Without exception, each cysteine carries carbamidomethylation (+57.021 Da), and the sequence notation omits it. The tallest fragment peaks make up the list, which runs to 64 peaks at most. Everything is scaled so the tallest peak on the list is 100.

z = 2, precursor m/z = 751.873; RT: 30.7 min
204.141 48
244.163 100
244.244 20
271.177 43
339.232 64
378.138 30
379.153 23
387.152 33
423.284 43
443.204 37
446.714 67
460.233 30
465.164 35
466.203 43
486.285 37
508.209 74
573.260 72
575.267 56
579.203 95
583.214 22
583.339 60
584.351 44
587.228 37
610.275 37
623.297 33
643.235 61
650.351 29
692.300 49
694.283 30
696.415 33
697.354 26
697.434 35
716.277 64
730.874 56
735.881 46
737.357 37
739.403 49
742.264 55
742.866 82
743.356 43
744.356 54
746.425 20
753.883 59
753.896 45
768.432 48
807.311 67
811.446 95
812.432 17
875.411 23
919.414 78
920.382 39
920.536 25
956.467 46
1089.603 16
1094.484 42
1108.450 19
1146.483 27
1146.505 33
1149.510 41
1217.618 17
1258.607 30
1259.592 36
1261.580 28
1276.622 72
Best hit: (-17.03)-QHESNLDLPEIPK
Probability correct: 99%
Mods: cyclisation to pyroglutamate on the N-terminus
Chemical formula: C66H103N17O23
Theoretical neutral mass: 1501.7413 Da
Backbone bonds with an ion: 9 of 12
Order taken from the database: Q1-E3, P12-K13
Assigned peaks:
244.163  y(2)
378.138  b(3)
465.164  b(4)
486.285  y(4)
579.203  b(5)
583.339  y(5)
692.300  b(6)
696.415  y(6)
742.866  prec-H2O++
743.356  prec-NH3++
807.311  b(7)
811.446  y(7)
1146.505  b(10)
1259.592  b(11)

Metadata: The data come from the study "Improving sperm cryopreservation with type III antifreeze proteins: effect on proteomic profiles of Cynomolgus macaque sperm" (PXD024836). Sample details: organism: Macaca fascicularis; material: sperm. The digest was prepared with trypsin. The experiment used timsTOF Pro as its mass spectrometer.